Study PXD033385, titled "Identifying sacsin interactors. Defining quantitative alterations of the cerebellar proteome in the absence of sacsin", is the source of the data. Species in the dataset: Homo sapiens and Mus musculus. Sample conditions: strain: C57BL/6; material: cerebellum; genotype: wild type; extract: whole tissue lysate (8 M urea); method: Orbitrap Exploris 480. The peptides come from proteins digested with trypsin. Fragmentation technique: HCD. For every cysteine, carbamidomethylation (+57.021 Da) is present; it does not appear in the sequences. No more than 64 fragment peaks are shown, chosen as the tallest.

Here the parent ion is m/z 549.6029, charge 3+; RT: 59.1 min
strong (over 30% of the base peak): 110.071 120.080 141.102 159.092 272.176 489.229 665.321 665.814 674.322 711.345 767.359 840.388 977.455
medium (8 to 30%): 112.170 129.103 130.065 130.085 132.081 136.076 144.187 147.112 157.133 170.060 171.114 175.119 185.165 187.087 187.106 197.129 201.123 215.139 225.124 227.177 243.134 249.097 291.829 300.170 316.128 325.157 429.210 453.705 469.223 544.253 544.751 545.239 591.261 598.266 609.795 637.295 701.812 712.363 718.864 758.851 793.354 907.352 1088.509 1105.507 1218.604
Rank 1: LWELQHEIEMYR, 99%
Calculated monoisotopic mass: 1645.7923 Da
Precursor mass error: -3.3 ppm
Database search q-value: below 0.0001
Neutral mass: 1645.787 Da
Stretches of unproven order: M10-Y11
Annotation: {"H immonium": 110.071, "Y immonium": 136.076, "W immonium": 159.092, "y1": 175.119, "int(EL-CO)": 215.139, "int(EL-H2O)": 225.124, "int(EL)": 243.134, "a2": 272.176, "b2": 300.170, "int(WE)": 316.128, "b3": 429.210, "y3": 469.223, "y7++": 489.229, "y8-H2O++": 544.253, "y8-NH3++": 544.751, "y4": 598.266, "y9++": 609.795, "y10-H2O++": 665.321, "y10-NH3++": 665.814, "y10++": 674.322, "y5": 711.345, "y11-NH3++": 758.851, "y11++": 767.359, "y6": 840.388, "y7": 977.455, "y8": 1105.507, "y9": 1218.604}